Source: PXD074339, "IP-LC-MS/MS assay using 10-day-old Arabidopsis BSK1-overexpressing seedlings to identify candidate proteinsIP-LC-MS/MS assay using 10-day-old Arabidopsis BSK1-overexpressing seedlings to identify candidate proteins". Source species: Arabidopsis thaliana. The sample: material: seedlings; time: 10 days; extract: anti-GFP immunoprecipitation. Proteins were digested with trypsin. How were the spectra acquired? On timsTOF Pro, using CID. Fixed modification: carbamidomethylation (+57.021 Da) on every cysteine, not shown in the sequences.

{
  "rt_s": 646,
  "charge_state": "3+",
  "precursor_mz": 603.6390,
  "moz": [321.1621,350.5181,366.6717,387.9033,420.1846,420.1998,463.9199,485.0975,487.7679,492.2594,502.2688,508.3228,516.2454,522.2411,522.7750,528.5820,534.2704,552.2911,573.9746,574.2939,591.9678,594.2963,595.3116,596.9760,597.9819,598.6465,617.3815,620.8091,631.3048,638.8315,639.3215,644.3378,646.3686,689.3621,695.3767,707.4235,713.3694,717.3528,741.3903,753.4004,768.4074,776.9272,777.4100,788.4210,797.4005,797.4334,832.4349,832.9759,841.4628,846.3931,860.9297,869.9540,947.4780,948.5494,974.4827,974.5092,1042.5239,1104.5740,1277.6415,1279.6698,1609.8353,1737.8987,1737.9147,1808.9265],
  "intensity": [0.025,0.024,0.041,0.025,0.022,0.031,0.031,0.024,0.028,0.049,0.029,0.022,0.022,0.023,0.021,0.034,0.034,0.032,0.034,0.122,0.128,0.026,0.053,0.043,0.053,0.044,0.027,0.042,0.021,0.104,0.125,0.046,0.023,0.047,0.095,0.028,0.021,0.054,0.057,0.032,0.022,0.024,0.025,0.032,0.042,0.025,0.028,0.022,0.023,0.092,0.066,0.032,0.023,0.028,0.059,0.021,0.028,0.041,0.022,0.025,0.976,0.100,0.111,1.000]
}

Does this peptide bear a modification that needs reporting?
Negative.

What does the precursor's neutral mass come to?
1807.895 Da, which is the difference m/z − 1.00728 multiplied by 3.

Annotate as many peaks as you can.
{"717.3528": "y_6", "846.3931": "y_7", "974.4827": "y_8", "595.3116": "y_10 2+", "638.8315": "y_11 2+", "695.3767": "y_12 2+", "1609.8353": "y_14", "1737.8987": "y_15", "420.1846": "b_4", "788.4210": "b_14 2+", "768.4074": "y_13-NH3 2+", "860.9297": "y_15-NH3 2+", "516.2454": "b_5-NH3", "597.9819": "parent-NH3 3+", "1808.9265": "parent"}

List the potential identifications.
AQGYLSSKKEEEKPSQ
Estimated probability: 99%